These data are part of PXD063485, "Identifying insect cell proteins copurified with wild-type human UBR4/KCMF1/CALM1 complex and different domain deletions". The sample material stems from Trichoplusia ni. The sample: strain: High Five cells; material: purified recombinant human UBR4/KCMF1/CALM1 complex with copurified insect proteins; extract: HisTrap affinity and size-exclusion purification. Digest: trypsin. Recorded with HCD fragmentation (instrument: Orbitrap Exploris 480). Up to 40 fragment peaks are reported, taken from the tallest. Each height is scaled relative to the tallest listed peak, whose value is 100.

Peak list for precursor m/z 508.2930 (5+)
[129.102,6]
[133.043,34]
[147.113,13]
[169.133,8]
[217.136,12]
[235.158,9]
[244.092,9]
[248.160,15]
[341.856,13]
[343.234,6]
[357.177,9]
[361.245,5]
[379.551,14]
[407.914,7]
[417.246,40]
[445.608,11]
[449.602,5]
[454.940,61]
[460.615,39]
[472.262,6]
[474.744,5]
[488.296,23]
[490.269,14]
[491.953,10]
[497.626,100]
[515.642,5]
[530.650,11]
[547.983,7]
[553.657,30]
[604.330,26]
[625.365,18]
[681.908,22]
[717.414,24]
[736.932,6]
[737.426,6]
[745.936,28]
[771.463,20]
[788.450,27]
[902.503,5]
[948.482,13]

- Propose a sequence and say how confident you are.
  RRRDARPDLLLQVC[Carbamidomethyl]ALDQITK, 90%

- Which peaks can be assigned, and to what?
  y1-H2O+ 129.102
imm C(cam) 133.043
y1+ 147.113
b3++ 235.158
int(DQ) 244.092
y2+ 248.160
b8+++ 341.856
y3-H2O+ 343.234
int(LDQ) 357.177
y3+ 361.245
b9+++ 379.551
b10+++ 417.246
b11+++ 454.940
y8++ 474.744
b12+++ 497.626
b13+++ 530.650
y5+ 604.330
b10++ 625.365
b11++ 681.908
y6+ 717.414
b12-H2O++ 736.932
b12-NH3++ 737.426
b12++ 745.936
y7+ 788.450
y8+ 948.482